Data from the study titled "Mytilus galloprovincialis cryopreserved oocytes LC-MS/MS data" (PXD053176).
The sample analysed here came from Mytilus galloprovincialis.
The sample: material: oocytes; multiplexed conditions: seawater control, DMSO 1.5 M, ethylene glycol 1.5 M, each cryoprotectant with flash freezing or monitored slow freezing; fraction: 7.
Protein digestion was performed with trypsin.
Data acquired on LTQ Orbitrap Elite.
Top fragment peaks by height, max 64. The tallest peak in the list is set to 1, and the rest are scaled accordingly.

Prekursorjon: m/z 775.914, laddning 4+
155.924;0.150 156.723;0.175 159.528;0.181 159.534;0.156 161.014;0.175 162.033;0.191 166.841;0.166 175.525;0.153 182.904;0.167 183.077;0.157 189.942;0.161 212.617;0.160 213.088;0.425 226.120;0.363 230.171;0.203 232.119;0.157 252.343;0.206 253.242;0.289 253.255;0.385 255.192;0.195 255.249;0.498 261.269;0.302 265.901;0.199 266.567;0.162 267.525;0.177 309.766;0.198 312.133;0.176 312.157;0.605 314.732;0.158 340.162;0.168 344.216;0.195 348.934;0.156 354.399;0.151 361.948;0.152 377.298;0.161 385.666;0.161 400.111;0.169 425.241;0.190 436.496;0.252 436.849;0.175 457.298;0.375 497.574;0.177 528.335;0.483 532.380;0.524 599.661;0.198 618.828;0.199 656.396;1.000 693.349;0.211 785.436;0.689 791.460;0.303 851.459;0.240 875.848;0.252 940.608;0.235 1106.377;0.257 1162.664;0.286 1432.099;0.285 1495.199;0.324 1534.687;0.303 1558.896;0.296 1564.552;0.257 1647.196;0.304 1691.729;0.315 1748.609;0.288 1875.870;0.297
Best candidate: (tmt)-NLAQEPQNSMPDVILWMISGDK(tmt)R
Estimated confidence: strong, 90%
Modifications: a TMT 6/10/11-plex tag on the N-terminus and a TMT 6/10/11-plex tag on K22
Bonds covered: 7 of 22
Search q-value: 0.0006
Observed mass: 3099.627 Da
Peak assignments:
  656.396 b4
  785.436 b5
  312.157 internal PDV
  532.380 y2
  528.335 b3
  457.298 b2
  791.460 y5
  230.171 tag ion
  344.216 b1
  425.241 internal PDVI
  340.162 internal PQN